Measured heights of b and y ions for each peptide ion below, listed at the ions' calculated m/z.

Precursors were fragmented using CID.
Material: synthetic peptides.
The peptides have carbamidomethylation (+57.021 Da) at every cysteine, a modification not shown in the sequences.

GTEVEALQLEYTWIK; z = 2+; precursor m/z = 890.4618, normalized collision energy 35
260.197 3 y2
288.119 4 b3
387.187 4 b4
446.276 40 y3
516.230 6 b5
540.790 1 y8^2+
547.324 58 y4
587.267 15 b6
697.372 1 y11^2+
700.351 38 b7
710.387 75 y5
746.906 6 y12^2+
811.427 11 y13^2+
828.410 29 b8
839.430 76 y6
941.494 42 b9
952.514 86 y7
1070.536 51 b10
1080.572 100 y8
1193.656 53 y9
1233.600 43 b11
1264.694 38 y10
1334.647 45 b12
1393.736 29 y11
1492.805 5 y12
1520.727 10 b13
1633.811 23 b14

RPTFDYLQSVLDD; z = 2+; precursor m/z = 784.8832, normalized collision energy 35
249.072 5 y2
254.161 2 b2
355.209 2 b3
362.156 26 y3
447.229 1 b7^2+
461.224 7 y4
502.277 5 b4
511.259 7 b8^2+
548.256 16 y5
554.775 18 b9^2+
604.309 41 b10^2+
617.304 18 b5
660.851 100 b11^2+
676.315 17 y6
718.364 98 b12^2+
893.452 24 b7
952.462 5 y8
1021.510 57 b8
1067.489 5 y9
1108.542 20 b9
1207.611 93 b10
1315.605 1 y11
1320.695 11 b11

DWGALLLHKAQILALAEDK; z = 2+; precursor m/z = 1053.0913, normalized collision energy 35
359.135 3 b3
391.182 2 y3
430.172 5 b4
462.219 14 y4
543.256 12 b5
575.304 16 y5
646.341 25 y6
656.340 18 b6
668.883 3 y12^2+
673.883 3 b12^2+
725.425 4 y13^2+
730.425 3 b13^2+
759.425 20 y7
765.943 12 b14^2+
769.424 12 b7
781.967 10 y14^2+
822.485 3 b15^2+
838.509 8 y15^2+
858.004 8 b16^2+
872.509 14 y8
874.027 5 y16^2+
902.538 11 y17^2+
906.483 21 b8
922.525 35 b17^2+
980.039 51 b18^2+
995.578 100 y18^2+
1000.567 11 y9
1034.578 32 b9
1071.604 34 y10
1105.615 7 b10
1199.699 44 y11
1233.674 9 b11
1336.758 64 y12
1346.758 15 b12
1449.842 33 y13
1459.842 20 b13
1530.879 15 b14
1562.927 12 y14
1643.963 17 b15
1676.010 2 y15
1715.000 8 b16
1804.069 2 y17
1844.043 3 b17

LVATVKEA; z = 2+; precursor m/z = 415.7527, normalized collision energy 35
213.160 39 b2
219.098 2 y2
284.197 7 b3
309.676 2 y6^2+
347.193 4 y3
359.211 4 y7^2+
371.229 15 b7^2+
385.245 6 b4
446.261 6 y4
484.313 5 b5
547.309 11 y5
612.408 3 b6
618.346 100 y6
717.414 3 y7
741.451 5 b7

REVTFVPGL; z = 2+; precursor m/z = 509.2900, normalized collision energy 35
286.176 88 y3
385.245 3 y4
415.232 2 b7^2+
443.743 2 b8^2+
633.361 3 y6
732.429 100 y7

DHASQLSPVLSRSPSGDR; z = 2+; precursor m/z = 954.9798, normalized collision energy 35
531.252 1 y5
618.284 2 y6
652.305 1 b6
739.337 1 b7
793.418 2 y15^2+
828.937 3 y16^2+
867.924 1 b17^2+
897.466 100 y17^2+
1291.675 1 b12
1619.814 3 b16
1734.841 5 b17

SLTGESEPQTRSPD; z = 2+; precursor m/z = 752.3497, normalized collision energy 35
231.098 15 y2
302.171 2 b3
318.130 12 y3
474.231 18 y4
488.235 6 b5
575.267 19 b6
593.789 3 b11^2+
601.768 7 y11^2+
637.305 15 b12^2+
652.292 42 y12^2+
685.831 51 b13^2+
703.337 3 y6
704.310 31 b7
708.834 3 y13^2+
800.390 100 y7
801.362 45 b8
929.432 21 y8
1016.464 23 y9
1030.469 11 b10
1145.507 4 y10
1186.570 25 b11
1202.528 7 y11
1273.602 54 b12
1303.576 2 y12

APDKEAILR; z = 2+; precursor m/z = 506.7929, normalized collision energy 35
169.097 3 b2
175.119 5 y1
284.124 10 b3
288.203 6 y2
365.235 17 y6^2+
401.287 8 y3
412.219 10 b4
422.748 16 y7^2+
471.274 100 y8^2+
472.324 33 y4
541.262 6 b5
601.367 53 y5
612.299 3 b6
725.383 5 b7
729.462 29 y6
838.467 7 b8
844.489 26 y7
941.541 2 y8

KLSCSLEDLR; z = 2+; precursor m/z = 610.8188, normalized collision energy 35
175.119 2 y1
242.186 8 b2
288.203 76 y2
329.218 3 b3
345.186 2 b6^2+
403.230 12 y3
409.707 3 b7^2+
446.713 4 y7^2+
467.221 3 b8^2+
489.249 12 b4
490.229 3 y8^2+
523.763 1 b9^2+
532.273 11 y4
546.771 11 y9^2+
576.281 3 b5
645.357 10 y5
689.365 4 b6
732.389 22 y6
818.408 9 b7
892.419 20 y7
933.435 92 b8
979.451 100 y8
1046.519 8 b9
1092.535 53 y9

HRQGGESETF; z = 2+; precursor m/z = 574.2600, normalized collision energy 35
166.086 2 y1
267.134 14 y2
268.638 1 b5^2+
294.167 10 b2
333.159 3 b6^2+
376.675 9 b7^2+
422.226 2 b3
441.197 50 b8^2+
479.247 2 b4
483.209 47 y4
491.720 100 b9^2+
536.269 2 b5
665.311 15 b6
752.343 2 b7
854.353 6 y8
881.386 22 b8
982.434 1 b9
1010.454 4 y9